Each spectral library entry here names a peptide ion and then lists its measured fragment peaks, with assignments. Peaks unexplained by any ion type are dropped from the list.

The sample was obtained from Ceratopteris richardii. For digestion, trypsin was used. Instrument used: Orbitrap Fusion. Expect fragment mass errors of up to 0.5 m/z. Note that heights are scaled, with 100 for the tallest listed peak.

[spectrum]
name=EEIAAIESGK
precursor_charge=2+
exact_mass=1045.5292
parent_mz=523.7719
204.15[5][y2] 241.06[6][b2-18] 291.16[10][y3]
354.06[28][b3-18] 394.89[5][y8^2+] 403.23[29][y4-17]
420.17[99][y4] 421.17[17][y4 13C] 425.15[43][b4-18]
426.12[11][b4-18 13C] 496.18[96][b5-18] 497.26[20][b5-18 13C]
533.24[100][y5] 534.28[19][y5 13C] 604.25[67][y6]
605.26[22][y6 13C] 627.25[10][b6] 675.32[34][y7]
676.30[17][y7 13C] 738.38[8][b7-18] 788.43[13][y8]
789.32[7][y8 13C]
Reliability: 0.99

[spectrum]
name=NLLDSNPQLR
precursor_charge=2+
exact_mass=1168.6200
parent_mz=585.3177
341.27[31][b3] 456.19[13][b4] 513.27[37][y4]
528.44[20][y9^2+] 576.48[100][prec-18^2+] 714.31[35][y6]
829.43[77][y7] 830.41[29][y7 13C] 942.39[62][y8]
943.50[40][y8 13C]
Reliability: 0.98